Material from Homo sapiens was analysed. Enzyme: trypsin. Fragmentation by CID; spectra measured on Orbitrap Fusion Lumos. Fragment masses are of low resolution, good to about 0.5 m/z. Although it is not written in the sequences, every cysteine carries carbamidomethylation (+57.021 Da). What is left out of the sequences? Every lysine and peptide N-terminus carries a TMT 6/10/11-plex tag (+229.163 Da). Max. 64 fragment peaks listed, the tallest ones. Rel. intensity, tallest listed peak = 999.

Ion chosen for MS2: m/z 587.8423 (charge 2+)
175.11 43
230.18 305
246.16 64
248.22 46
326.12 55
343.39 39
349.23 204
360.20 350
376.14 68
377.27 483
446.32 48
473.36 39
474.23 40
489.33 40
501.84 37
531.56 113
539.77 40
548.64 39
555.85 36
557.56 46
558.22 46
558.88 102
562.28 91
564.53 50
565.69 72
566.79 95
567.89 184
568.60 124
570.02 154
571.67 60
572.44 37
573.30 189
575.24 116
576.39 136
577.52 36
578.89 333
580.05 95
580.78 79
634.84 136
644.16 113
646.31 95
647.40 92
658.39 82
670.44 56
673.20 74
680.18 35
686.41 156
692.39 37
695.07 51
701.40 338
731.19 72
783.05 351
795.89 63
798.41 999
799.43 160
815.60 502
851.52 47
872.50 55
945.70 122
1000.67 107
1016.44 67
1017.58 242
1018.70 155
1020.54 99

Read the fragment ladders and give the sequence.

The precursor at m/z 587.8423, charge 2+, has a neutral mass of 1173.670 Da.

We read the y series from the C-terminus, starting from water plus a proton (19.018):
y1 175.11: +156.09 = R
y3 360.20: +185.09 = a gap consistent with A + N, or G + Q
y4 489.33: +129.13 = E
y6 701.40: +212.07 = a gap consistent with D + P, or L/I + V
y7 798.41: +97.01 = P
The last y ion falls 376.27 short of MH+, which corresponds to F with the terminal +229.16

The b series is read from the N-terminus and starts from a proton (1.007):
b1 377.27: +376.26 = F with the terminal +229.16
b2 474.23: +96.96 = P
b3 573.30: +99.07 = V
b4 686.41: +113.11 = L/I
b5 815.60: +129.19 = E
b6 872.50: +56.90 = G
b7 1000.67: +128.17 = Q
Interval from the last b ion to the full peptide (MH+ less H2O): 156.00 = R

matched_peptide = FPVLEGQR; calculated_mass = 1173.671 Da. Caveat: nothing in these steps tells L from I.

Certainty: 99%
Assignments:
175.11: y1
349.23: a1
360.20: y3
377.27: b1
446.32: a2
474.23: b2
489.33: y4
573.30: b3
578.89: p-H2O²⁺
686.41: b4
701.40: y6
798.41: y7
799.43: y7 isotope
815.60: b5
872.50: b6
1000.67: b7